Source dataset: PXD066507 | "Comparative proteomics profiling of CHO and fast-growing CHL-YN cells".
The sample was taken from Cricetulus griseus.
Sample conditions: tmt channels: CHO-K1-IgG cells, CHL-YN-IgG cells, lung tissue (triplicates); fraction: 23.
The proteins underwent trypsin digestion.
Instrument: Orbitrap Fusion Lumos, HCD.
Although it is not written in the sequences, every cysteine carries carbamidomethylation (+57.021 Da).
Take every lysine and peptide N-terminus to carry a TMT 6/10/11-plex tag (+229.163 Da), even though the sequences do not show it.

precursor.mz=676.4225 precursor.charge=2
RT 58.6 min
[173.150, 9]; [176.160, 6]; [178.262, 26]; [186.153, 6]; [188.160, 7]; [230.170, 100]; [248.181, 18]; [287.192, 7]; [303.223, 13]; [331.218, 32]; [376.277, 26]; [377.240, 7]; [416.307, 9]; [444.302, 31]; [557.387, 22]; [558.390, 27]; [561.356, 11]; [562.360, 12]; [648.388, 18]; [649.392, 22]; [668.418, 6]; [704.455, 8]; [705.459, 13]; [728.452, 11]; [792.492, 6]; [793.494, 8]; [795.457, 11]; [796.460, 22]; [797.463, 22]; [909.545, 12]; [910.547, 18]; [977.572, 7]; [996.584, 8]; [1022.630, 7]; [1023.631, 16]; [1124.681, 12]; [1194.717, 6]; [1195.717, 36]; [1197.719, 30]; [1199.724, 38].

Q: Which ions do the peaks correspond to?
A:
376.277  y1+ +K
561.356  y3+ +GQ
648.388  y4+ +S
795.457  y5+ +F
331.218  b1+ +T
444.302  b2+ +L
557.387  b3+ +L
704.455  b4+ +F
303.223  a1+
416.307  a2+
230.170  intact tag

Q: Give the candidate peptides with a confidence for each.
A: TLLFSGQK
Chance of being right: 0.99